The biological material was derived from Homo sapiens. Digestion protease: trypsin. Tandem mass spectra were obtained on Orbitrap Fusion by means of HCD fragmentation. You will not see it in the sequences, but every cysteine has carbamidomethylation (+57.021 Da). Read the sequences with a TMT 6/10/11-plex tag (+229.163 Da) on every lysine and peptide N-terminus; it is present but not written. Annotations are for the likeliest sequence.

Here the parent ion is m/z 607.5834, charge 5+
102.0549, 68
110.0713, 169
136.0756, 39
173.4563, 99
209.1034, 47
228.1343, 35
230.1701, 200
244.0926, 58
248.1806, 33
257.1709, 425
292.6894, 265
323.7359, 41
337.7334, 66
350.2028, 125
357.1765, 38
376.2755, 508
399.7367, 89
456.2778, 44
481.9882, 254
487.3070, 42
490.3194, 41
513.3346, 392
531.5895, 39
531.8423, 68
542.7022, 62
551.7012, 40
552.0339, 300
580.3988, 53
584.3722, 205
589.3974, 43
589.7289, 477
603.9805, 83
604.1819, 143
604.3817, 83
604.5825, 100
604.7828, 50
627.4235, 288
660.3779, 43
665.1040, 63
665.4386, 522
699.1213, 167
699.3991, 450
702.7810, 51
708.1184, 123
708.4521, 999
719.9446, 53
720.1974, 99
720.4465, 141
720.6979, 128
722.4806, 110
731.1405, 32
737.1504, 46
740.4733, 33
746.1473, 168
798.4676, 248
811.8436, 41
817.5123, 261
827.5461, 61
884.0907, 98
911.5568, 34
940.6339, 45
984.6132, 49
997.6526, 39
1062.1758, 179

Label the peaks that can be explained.
  102.0549 imm(E)
  110.0713 imm(H)
  209.1034 int AH
  228.1343 int LN
  230.1701 whole tag
  244.0926 int NE
  257.1709 y2 2+
  292.6894 y3 2+
  337.7334 b2 2+
  350.2028 y4 2+
  357.1765 int LNE
  376.2755 y1
  399.7367 y5 2+
  456.2778 y6 2+
  481.9882 b7 3+
  487.3070 b5 2+
  513.3346 y2
  552.0339 b9 3+
  584.3722 y3
  589.7289 b10 3+
  603.9805 precursor-H2O 5+
  604.1819 precursor-NH3 5+
  604.3817 precursor-NH3 5+ isotope
  604.5825 precursor-NH3 5+ 2nd isotope
  604.7828 precursor-NH3 5+ 3rd isotope
  627.4235 b11 3+
  665.4386 b12 3+
  699.3991 y4
  708.4521 b13 3+
  722.4806 b7 2+
  746.1473 b14 3+
  798.4676 y5
  817.5123 b16 3+
  827.5461 b9 2+
  884.0907 b10 2+
  911.5568 y6
  940.6339 b11 2+
  997.6526 b12 2+
  1062.1758 b13 2+

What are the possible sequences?
SKPTTLKPIILNEIVDAHK
Confidence in the match: near certain, 99%
Next best: nothing close